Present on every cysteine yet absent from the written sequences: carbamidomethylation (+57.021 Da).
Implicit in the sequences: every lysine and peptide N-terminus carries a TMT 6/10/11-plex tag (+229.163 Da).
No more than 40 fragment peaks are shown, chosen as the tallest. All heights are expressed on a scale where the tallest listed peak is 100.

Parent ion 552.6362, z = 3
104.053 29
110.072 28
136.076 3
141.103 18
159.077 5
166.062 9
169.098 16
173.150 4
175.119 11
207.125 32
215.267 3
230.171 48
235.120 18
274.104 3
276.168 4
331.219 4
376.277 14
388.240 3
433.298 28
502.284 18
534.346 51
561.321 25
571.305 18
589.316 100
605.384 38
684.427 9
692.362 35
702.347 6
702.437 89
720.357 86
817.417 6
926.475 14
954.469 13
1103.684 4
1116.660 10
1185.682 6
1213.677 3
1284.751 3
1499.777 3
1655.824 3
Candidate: TGNSMPHPATGK
ID confidence: very strong
Next best: none
PTMs: only the fixed ones; Chemical formula: C65[13C]8H120N18[15N]2O21S; Calculated monoisotopic mass: 1654.8867 Da; Share of listed intensity explained: 91%; Cleavages seen: 11 of 11; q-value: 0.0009; Protein match: Treacle protein (TCOF1, Q13428); Protein positions: 135-146; Neutral mass: 1654.887 Da
Ion assignments: {"b(4)": 589.316, "y(5)": 702.437, "b(5)": 720.357, "y(3)": 534.346, "cleaved tag": 230.171, "y(4)": 605.384, "a(5)": 692.362, "PH-CO internal": 207.125, "M immonium": 104.053, "H immonium": 110.072, "y(2)": 433.298, "a(4)": 561.321, "PH internal": 235.120, "b(3)": 502.284, "b(4)-H2O": 571.305, "PA-CO internal": 141.103, "PA internal": 169.098, "a(7)": 926.475, "y(1)": 376.277, "b(7)": 954.469, "y(5)-H2O": 684.427, "b(5)-H2O": 702.347, "b(6)": 817.417, "TG internal": 159.077, "b(1)": 331.219, "b(2)": 388.240}

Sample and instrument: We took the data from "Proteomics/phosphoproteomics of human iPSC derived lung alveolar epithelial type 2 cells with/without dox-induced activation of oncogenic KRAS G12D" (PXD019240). Sample origin: Homo sapiens. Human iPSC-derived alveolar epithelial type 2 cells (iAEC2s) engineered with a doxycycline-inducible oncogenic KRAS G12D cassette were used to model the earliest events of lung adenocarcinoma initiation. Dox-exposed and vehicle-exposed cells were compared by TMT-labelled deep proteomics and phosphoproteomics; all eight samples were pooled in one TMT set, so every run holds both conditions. The sample: strain: iPSC line with NKX2-1 GFP and SFTPC tdTomato reporters; material: iPSC-derived alveolar epithelial type 2 cells; genotype: doxycycline-inducible KRAS G12D in AAVS1; extract: whole proteome; tmt mix: doxycycline vs vehicle. The protease here was trypsin. Instrument | Q Exactive HF-X. Charge deconvolution was applied to those fragments whose charge was readable.